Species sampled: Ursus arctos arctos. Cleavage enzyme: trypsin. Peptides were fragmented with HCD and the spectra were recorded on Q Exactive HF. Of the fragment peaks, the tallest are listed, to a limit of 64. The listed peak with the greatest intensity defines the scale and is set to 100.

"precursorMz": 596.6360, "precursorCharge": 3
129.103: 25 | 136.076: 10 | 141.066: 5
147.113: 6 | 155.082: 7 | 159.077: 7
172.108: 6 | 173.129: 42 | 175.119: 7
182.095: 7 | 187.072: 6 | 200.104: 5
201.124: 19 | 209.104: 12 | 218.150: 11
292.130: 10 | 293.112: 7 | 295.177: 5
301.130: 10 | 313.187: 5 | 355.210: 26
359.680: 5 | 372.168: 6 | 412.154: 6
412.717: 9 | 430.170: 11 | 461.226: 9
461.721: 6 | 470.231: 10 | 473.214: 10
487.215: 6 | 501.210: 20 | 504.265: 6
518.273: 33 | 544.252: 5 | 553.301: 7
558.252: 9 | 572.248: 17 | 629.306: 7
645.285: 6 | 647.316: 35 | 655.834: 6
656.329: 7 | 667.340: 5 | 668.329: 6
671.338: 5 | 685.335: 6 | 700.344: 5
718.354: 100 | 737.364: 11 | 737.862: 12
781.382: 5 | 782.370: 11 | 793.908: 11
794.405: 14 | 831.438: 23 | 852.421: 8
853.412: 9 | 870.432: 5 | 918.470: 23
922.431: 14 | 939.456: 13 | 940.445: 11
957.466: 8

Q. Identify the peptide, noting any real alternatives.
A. {"QALKEDGGASLAEYHAK": 0.99}

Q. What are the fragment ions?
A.
m/z 129.103: y1-18
m/z 136.076: immonium Y
m/z 141.066: internal AS-18
m/z 147.113: y1
m/z 159.077: internal AS
m/z 172.108: a2
m/z 182.095: b2-18
m/z 200.104: b2
m/z 201.124: y2-17
m/z 209.104: internal HA
m/z 218.150: y2
m/z 293.112: internal EY
m/z 295.177: b3-18
m/z 301.130: internal YH
m/z 313.187: b3
m/z 355.210: y3
m/z 359.680: y6(2+)
m/z 372.168: internal YHA
m/z 430.170: internal EYH
m/z 470.231: b10-18(2+)
m/z 501.210: internal AEYH
m/z 518.273: y4
m/z 553.301: b5-17
m/z 629.306: y5-18
m/z 647.316: y5
m/z 667.340: b6-18
m/z 668.329: b6-17
m/z 700.344: y6-18
m/z 718.354: y6
m/z 781.382: b8-18
m/z 782.370: b8-17
m/z 831.438: y7
m/z 852.421: b9-18
m/z 853.412: b9-17
m/z 870.432: b9
m/z 918.470: y8
m/z 939.456: b10-18
m/z 940.445: b10-17
m/z 957.466: b10